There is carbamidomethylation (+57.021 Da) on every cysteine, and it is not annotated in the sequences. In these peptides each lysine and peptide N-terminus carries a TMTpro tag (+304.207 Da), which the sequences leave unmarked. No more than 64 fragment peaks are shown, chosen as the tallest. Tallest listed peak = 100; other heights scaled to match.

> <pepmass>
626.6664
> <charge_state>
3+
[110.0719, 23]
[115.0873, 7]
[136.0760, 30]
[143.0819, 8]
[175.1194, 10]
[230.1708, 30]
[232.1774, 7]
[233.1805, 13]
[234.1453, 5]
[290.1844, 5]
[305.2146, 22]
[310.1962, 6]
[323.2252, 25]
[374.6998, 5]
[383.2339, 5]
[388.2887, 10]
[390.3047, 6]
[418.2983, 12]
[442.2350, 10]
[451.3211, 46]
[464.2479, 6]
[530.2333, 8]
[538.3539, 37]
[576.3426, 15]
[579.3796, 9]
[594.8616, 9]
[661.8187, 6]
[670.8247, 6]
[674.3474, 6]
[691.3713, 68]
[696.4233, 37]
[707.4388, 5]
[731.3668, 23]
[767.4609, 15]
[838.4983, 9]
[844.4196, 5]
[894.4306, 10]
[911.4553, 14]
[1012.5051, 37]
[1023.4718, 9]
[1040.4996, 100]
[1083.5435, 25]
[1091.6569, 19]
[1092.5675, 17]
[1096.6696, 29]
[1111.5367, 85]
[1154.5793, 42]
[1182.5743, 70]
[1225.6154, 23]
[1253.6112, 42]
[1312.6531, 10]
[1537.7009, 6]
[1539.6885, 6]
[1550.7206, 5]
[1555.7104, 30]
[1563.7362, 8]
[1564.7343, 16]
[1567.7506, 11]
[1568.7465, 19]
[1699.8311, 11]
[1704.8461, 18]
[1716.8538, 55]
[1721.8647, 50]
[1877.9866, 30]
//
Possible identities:
#1 RDDGYEAAASSK	near certain, 99%
Precursor mass error: -0.1 ppm; Share of listed intensity explained: 61%; Cleavages seen: 10 of 11; Protein match: U4/U6.U5 tri-snRNP-associated protein 1 (SART1, O43290); Location: 98-109; Organism: Homo sapiens; Observed mass: 1876.977 Da; Order not fixed by the main ion series: R1-D2
Peak annotations: y1 at 451.3211, y2 at 538.3539, y4 at 696.4233, y5 at 767.4609, y6 at 838.4983, b2 at 576.3426, b3 at 691.3713, b4^2+ at 374.6998, b5 at 911.4553, b6 at 1040.4996, b7 at 1111.5367, b8 at 1182.5743, b9 at 1253.6112, b10^2+ at 670.8247, b3-NH3 at 674.3474, b4-NH3 at 731.3668, b5-NH3 at 894.4306, b6-NH3 at 1023.4718, b10-H2O^2+ at 661.8187, a6 at 1012.5051, a7 at 1083.5435, a8 at 1154.5793, a9 at 1225.6154, parent at 1877.9866, int. AA-CO at 115.0873, int. AA at 143.0819, imm Y at 136.0760, tag ion at 305.2146

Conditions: Sample species: Homo sapiens. The sample was digested using trypsin. Acquired on Q Exactive HF-X. The software merged each recognised isotope cluster into one peak at charge 1.